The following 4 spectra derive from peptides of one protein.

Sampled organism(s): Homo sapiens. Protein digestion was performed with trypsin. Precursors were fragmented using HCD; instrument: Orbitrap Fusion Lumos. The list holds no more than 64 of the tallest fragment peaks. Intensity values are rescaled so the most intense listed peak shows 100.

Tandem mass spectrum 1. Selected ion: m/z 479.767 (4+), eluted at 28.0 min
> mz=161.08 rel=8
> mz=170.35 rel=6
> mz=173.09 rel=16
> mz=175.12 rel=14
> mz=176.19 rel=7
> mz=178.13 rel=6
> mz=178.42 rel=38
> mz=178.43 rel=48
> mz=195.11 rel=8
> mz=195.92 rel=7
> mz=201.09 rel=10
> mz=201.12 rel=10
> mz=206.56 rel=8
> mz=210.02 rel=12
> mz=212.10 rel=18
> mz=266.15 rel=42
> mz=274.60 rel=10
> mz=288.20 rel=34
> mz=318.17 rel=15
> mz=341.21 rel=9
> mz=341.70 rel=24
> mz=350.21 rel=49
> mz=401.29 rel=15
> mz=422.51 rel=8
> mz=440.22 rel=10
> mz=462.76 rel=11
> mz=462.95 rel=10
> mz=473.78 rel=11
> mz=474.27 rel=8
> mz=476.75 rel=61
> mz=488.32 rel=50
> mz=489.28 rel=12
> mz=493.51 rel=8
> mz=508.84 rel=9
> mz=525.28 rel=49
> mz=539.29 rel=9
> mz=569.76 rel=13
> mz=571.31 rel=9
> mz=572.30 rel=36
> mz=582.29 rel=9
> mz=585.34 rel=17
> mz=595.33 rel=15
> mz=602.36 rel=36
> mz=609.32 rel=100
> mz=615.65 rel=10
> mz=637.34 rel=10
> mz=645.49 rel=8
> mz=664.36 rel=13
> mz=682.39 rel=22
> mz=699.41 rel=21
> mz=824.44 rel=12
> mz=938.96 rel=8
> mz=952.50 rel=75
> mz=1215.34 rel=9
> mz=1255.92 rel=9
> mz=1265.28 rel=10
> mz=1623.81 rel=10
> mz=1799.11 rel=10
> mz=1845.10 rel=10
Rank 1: TVTRQTHQPPAPNSLIR, 99%
Annotated peaks:
175.12: y1
195.11: internal PP
201.12: b2
212.10: internal PN
266.15: internal PPA
288.20: y2
318.17: b8(3+)
341.21: y6-H2O(2+)
341.70: y6-NH3(2+)
350.21: y6(2+)
401.29: y3
473.78: y9-H2O(2+)
474.27: y9-NH3(2+)
476.75: b8(2+)
488.32: y4
525.28: b9(2+)
585.34: y5-NH3
602.36: y5
609.32: b11(2+)
682.39: y6-NH3
699.41: y6
824.44: b7
952.50: b8

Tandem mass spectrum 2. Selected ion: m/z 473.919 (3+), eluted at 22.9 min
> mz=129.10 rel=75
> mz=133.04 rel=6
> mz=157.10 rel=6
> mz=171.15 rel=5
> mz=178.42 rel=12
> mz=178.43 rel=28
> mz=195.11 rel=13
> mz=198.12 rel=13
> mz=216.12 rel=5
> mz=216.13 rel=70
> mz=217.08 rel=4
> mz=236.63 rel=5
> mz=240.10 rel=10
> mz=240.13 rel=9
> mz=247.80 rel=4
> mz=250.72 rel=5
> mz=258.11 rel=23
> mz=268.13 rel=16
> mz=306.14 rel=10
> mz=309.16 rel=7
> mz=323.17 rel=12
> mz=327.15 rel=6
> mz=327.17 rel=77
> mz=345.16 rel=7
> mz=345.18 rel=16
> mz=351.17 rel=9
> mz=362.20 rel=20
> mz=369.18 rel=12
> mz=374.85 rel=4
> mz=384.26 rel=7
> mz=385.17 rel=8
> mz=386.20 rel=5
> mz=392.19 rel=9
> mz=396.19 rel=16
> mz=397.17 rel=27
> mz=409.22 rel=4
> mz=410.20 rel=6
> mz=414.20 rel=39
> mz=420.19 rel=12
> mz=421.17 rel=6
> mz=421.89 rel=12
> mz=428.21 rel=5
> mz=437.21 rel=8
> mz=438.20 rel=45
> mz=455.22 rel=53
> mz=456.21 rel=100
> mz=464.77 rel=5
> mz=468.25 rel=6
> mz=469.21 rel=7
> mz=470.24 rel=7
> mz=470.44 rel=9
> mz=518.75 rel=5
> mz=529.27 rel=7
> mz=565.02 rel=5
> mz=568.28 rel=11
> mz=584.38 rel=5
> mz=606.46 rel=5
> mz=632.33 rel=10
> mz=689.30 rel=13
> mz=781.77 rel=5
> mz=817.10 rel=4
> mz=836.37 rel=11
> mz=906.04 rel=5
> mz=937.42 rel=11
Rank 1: GVKVVTFC[+57.0215]GHTSK, 99%
Annotated peaks:
129.10: a2
133.04: imm C(cam)
157.10: b2
216.13: y2-H2O
236.63: y4(2+)
345.16: y6(2+)
384.26: b4
421.89: y11(3+)
455.22: y4-NH3
468.25: parent-NH3(3+)
469.21: y8(2+)
518.75: y9(2+)
529.27: y5
568.28: y10(2+)
584.38: b6
632.33: y11(2+)
689.30: y6
836.37: y7
937.42: y8

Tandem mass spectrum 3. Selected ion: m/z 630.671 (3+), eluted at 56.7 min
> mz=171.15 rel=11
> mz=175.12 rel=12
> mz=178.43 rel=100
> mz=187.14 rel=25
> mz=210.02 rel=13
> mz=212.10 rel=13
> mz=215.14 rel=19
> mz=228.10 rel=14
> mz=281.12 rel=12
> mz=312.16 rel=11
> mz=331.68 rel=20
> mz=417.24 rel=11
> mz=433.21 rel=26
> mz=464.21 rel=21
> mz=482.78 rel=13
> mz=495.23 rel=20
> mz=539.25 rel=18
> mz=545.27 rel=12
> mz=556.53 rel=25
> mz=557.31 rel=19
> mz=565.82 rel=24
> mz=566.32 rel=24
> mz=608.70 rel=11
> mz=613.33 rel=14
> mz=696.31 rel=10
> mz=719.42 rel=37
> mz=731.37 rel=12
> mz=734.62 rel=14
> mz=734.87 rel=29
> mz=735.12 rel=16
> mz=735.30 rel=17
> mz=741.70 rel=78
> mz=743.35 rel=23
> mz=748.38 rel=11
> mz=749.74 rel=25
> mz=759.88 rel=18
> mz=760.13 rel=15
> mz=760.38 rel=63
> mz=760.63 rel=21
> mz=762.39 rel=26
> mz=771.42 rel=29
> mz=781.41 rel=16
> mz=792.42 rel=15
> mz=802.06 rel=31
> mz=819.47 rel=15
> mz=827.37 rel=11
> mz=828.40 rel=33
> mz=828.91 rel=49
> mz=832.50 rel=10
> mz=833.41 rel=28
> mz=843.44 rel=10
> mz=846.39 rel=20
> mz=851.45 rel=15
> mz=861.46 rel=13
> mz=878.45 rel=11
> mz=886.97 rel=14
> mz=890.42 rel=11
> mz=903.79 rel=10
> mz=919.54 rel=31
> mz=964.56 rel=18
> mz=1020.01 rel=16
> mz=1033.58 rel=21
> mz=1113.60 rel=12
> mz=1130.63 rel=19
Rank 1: QTHQPPAPNSLIRFNAV, 99%
Annotated peaks:
212.10: b2-H2O
433.21: y4-NH3
495.23: b4
557.31: y10-NH3(2+)
565.82: y10(2+)
566.32: y10(2+) iso1
719.42: y6
743.35: b7-NH3
760.38: b7
832.50: y7
851.45: b15(2+)
878.45: b16-NH3(2+)
886.97: b16(2+)
919.54: y8
1033.58: y9
1113.60: y10-NH3
1130.63: y10

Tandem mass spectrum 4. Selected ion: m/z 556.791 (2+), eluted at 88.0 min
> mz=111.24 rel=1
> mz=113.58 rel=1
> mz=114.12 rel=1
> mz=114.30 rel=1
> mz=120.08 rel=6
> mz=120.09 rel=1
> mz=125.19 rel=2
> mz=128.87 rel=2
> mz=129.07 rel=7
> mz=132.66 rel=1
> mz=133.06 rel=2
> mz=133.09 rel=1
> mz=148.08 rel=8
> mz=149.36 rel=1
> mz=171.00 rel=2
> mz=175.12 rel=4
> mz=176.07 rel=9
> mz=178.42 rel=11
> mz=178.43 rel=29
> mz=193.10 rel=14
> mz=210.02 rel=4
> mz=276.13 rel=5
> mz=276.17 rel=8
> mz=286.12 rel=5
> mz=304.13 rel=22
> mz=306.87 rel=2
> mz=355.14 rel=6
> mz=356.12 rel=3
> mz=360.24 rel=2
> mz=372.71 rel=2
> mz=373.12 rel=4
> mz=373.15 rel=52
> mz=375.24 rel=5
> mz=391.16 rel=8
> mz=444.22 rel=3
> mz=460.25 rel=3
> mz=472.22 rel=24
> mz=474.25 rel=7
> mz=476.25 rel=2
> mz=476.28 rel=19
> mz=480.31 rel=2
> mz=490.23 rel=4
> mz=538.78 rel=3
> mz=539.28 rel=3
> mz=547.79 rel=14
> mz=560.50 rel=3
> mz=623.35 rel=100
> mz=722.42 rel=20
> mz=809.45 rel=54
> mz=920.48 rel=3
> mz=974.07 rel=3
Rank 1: [+27.9949]-FQSVFTVTR, 90%
Annotated peaks:
120.08: imm F
148.08: a1
175.12: y1
176.07: b1
276.13: a2
276.17: y2
286.12: b2-H2O
304.13: b2
373.15: b3-H2O
375.24: y3
391.16: b3
460.25: y8-H2O(2+)
472.22: b4-H2O
476.28: y4
490.23: b4
547.79: parent-H2O(2+)
623.35: y5
722.42: y6
809.45: y7
920.48: y8-NH3

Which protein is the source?
Complement C1q subcomponent subunit C (C1QC, P02747).

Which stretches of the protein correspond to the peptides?
FQSVFTVTR (118-126), TVTRQTHQPPAPNSLIR (123-139), QTHQPPAPNSLIRFNAV (127-143), GVKVVTFCGHTSK (186-198).

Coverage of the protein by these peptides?
Sequence coverage is 16% (39 of 245 residues).